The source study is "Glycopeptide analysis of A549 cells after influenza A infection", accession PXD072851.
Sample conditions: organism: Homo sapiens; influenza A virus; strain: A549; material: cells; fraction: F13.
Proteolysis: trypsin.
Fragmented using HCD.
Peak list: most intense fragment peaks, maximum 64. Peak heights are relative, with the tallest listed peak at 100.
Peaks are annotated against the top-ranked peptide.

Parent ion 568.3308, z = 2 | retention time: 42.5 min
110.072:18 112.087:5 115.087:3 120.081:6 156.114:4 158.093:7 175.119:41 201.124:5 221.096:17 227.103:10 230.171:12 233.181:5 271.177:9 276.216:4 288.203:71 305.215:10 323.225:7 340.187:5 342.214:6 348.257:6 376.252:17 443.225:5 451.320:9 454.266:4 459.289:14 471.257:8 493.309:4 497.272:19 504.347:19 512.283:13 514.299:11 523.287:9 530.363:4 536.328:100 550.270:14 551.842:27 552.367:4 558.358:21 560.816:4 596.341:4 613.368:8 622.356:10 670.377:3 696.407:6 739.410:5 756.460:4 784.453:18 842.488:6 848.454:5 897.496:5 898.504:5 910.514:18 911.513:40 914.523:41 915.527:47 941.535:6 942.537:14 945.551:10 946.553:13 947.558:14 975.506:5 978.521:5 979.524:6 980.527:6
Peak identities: 175.119 -> y1 | 288.203 -> y2 | 514.299 -> y4 | 613.368 -> y5 | 376.252 -> b1 | 523.287 -> b2 | 622.356 -> b3 | 848.454 -> b5 | 158.093 -> y1-NH3 | 271.177 -> y2-NH3 | 497.272 -> y4-NH3 | 596.341 -> y5-NH3 | 696.407 -> y6-CH4SO | 459.289 -> b2-CH4SO | 558.358 -> b3-CH4SO | 784.453 -> b5-CH4SO | 348.257 -> a1 | 536.328 -> precursor-CH4SO++ | 340.187 -> internal PEL | 112.087 -> immonium R-NH3 | 305.215 -> tag ion
Likeliest peptide: (tmtpro)-AM(ox)VPELR
Estimated confidence: 90%
Molecular formula: C43[13C]7H87N11[15N]2O14S
Theoretical neutral mass: 1134.6392 Da
Precursor mass error: +6.9 ppm
Source protein: Pre-mRNA-splicing factor ATP-dependent RNA helicase DHX16 (DHX16, O60231)
Taxon: Homo sapiens
Precursor neutral mass: 1134.647 Da
Order not shown by the fragments: P4-E5